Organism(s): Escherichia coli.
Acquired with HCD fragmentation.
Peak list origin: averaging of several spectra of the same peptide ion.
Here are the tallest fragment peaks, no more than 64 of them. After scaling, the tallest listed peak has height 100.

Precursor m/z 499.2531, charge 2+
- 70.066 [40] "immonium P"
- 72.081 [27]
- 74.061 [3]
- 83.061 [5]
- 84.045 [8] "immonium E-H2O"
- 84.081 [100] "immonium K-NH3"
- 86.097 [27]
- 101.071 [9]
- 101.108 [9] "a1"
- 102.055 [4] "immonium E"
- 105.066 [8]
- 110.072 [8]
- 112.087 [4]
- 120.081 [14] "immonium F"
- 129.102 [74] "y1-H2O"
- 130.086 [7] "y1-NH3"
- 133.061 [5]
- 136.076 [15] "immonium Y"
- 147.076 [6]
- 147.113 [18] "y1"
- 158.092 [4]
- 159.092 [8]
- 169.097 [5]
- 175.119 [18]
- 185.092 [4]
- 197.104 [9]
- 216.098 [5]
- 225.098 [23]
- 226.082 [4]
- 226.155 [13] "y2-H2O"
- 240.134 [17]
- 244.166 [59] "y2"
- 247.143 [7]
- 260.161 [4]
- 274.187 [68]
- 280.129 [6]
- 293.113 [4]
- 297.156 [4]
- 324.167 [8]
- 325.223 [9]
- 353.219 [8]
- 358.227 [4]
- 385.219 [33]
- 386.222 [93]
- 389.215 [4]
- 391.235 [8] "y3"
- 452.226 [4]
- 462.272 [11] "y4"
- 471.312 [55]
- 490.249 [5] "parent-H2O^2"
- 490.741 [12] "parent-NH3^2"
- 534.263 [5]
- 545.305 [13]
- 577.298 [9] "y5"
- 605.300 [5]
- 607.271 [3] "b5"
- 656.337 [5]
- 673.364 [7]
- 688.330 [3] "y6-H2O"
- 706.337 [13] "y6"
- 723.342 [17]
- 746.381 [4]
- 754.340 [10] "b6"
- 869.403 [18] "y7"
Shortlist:
1) KYEN(deam)AFPK [confident, 99%]
Chemical formula: C47H68N10O14 | Bonds covered: 7 of 7 | Protein: Sulfate-binding protein (sbp, P0AG78) | Species: Escherichia coli